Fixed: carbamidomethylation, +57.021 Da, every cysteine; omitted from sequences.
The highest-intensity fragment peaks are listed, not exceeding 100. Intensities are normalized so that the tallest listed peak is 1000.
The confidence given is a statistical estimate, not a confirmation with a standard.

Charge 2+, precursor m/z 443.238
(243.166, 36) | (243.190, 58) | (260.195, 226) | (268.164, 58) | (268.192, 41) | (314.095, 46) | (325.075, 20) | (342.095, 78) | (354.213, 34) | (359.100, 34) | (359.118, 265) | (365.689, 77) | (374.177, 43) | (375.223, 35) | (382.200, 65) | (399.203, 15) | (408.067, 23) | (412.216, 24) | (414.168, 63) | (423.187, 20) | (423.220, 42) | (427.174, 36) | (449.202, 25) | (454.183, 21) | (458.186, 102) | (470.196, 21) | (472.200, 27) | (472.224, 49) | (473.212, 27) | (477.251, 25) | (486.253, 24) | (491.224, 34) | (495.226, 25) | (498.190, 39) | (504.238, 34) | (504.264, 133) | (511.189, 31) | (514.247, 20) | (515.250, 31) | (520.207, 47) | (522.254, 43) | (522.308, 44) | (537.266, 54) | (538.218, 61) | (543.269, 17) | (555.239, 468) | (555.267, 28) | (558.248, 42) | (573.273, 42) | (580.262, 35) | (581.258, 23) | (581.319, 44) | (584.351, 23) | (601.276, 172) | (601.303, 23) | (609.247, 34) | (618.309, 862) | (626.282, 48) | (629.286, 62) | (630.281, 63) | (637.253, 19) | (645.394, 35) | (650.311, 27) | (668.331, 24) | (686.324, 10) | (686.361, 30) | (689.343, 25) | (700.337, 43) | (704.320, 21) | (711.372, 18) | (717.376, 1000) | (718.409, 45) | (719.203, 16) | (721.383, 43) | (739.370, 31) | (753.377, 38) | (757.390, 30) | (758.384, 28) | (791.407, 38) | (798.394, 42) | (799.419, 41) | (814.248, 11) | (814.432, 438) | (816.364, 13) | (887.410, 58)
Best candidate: APVNEDIK
P(correct): 0.99
Mods: none | Formula: C38H64N10O14 | Share of listed intensity explained: 63% | Cleavages seen: 7 of 7 | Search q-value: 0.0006 | Protein match: Starch-binding associating with outer membrane (SAMN05444388_101373, A0A1M5GES7) | Residues the ladder does not order: none
Matched peaks: {"y2-NH3": 243.166, "y2": 260.195, "b3": 268.164, "internal-NED": 359.118, "y3": 375.223, "y7-NH3(2+)": 399.203, "internal-VNED": 458.186, "internal-NEDI": 472.200, "y4-H2O": 486.253, "y4": 504.264, "internal-PVNED": 555.239, "y5-NH3": 601.276, "b6-NH3": 609.247, "y5": 618.309, "b6": 626.282, "y6-NH3": 700.337, "y6": 717.376, "b7": 739.370, "y7": 814.432}

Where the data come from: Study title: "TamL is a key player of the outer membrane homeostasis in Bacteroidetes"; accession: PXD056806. Taxon: Flavobacterium johnsoniae. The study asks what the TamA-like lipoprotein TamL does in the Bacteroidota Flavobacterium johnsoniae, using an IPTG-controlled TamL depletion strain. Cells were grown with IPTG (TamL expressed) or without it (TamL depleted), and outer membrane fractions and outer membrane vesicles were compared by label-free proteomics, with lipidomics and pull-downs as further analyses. Sample conditions: medium: CYE medium. Protease: trypsin. Instrument | timsTOF Pro.